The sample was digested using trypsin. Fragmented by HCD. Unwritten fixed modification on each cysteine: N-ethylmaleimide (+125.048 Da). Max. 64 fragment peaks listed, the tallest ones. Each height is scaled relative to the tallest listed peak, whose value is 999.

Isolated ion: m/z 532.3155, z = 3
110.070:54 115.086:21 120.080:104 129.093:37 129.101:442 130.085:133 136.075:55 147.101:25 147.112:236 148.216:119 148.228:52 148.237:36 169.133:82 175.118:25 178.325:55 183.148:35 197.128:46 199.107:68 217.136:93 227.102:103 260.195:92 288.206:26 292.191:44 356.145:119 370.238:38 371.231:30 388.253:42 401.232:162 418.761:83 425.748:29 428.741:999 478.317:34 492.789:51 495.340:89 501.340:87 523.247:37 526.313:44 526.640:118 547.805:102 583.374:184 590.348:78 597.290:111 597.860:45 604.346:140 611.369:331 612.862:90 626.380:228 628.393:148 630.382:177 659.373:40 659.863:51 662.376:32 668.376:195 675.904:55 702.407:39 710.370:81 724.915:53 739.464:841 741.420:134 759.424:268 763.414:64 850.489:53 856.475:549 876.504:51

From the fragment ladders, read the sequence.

The precursor ion (m/z 532.3155, charge 3+) has a neutral mass of 1593.925 Da.

The y ladder begins at 19.018 (water plus a proton) and is read from the C-terminus:
y1 147.112: +128.094 = K
y2 260.195: +113.083 = L/I
y3 388.253: +128.058 = Q
y4 501.340: +113.087 = L/I
y5 630.382: +129.042 = E
y6 759.424: +129.042 = E
y7 856.475: +97.051 = P
From the last y ion to the whole peptide (MH+): 738.46 = a stretch that the mass alone does not identify

b series from the N-terminal end, starting value H+ (1.007):
b? 401.232: +400.225 = a stretch that the mass alone does not identify
b? 611.369: +210.137 = tentatively L/I + P, order unknown
b? 739.464: +128.095 = K

Sequence with mass gaps: <400.225><210.137>KPEELQLK. I and L are not distinguished.

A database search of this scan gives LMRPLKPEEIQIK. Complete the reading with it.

LMR weighs 400.226, for the gap of 400.225.
PL weighs 210.137, for the gap of 210.137.
Calculated mass 1593.928 Da; observed 1593.925 Da.

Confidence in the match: confident, 99%
Ions assigned: y_1-H2O (129.101), y_1-NH3 (130.085), y_1 (147.112), internal-PE-CO (199.107), a_2 (217.136), internal-PE (227.102), y_2 (260.195), internal-PEE (356.145), b_6²⁺ (370.238), y_3-NH3 (371.231), y_3 (388.253), b_3 (401.232), b_7²⁺ (418.761), y_7²⁺ (428.741), y_8²⁺ (492.789), internal-RPLK (495.340), y_4 (501.340), precursor-H2O³⁺ (526.313), precursor-NH3³⁺ (526.640), b_9²⁺ (547.805), a_5 (583.374), internal-PEEIQ (597.290), y_10²⁺ (597.860), b_10²⁺ (604.346), b_5 (611.369), y_5 (630.382), b_11-H2O²⁺ (659.373), b_11-NH3²⁺ (659.863), b_11²⁺ (668.376), y_11²⁺ (675.904), internal-PEEIQI (710.370), b_12²⁺ (724.915), b_6 (739.464), y_12²⁺ (741.420), y_6 (759.424), y_7 (856.475)